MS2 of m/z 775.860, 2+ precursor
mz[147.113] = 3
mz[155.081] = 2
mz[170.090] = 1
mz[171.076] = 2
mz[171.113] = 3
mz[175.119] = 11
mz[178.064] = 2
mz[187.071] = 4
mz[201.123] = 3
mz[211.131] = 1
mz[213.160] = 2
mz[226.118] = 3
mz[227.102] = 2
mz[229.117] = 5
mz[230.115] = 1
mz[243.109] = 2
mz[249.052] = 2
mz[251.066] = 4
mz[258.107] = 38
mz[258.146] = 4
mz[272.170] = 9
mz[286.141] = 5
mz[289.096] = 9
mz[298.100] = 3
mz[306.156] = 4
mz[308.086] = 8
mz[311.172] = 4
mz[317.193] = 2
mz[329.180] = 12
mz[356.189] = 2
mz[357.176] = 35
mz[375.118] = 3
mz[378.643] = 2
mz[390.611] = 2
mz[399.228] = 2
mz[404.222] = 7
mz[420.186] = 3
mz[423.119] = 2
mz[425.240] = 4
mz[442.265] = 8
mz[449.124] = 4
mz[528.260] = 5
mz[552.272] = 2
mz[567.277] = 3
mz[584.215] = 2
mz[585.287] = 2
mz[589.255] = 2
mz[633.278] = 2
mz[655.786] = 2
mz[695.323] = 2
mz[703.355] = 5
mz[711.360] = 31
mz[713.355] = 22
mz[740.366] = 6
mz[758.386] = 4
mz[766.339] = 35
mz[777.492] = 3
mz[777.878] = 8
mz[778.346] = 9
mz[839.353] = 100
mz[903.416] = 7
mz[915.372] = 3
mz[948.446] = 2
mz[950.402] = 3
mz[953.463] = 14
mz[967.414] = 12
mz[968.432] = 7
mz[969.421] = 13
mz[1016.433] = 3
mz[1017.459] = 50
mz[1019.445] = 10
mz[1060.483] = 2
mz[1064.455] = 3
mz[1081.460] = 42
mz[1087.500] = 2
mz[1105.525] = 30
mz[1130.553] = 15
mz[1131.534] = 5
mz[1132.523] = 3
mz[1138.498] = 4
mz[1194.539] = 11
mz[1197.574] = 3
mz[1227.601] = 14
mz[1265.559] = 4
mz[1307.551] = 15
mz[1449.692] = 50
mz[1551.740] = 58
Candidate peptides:
  AGEVINQPMM(+15.99)M(+15.99)AAR (0.40)
  AGEVINQPM(+15.99)MM(+15.99)AAR (0.40)
  AGEVINQPM(+15.99)M(+15.99)MAAR (0.20)
These differ only in where the modification sits.
Taxon: Homo sapiens
Measured neutral mass: 1549.705 Da
Assignments, taking the likeliest candidate: 175.119 y1, 230.115 a3, 258.107 b3, 286.141 internal GEV, 317.193 y3, 329.180 a4, 356.189 internal INQ, 357.176 b4, 420.186 y7(2+), 567.277 b6-NH3, 589.255 y10-NH3(2+), 839.353 y7, 903.416 y8-CH4SO, 967.414 y8, 1017.459 y9-CH4SO, 1081.460 y9, 1194.539 y10

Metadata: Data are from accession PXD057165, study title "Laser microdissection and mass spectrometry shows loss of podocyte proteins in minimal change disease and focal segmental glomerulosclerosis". Sample source (organism): Homo sapiens. Conditions of this sample: material: kidney glomeruli (laser-microdissected, FFPE biopsy); clinical group: primary focal segmental glomerulosclerosis. Proteins were cut into peptides with trypsin. Which instrument? Q Exactive.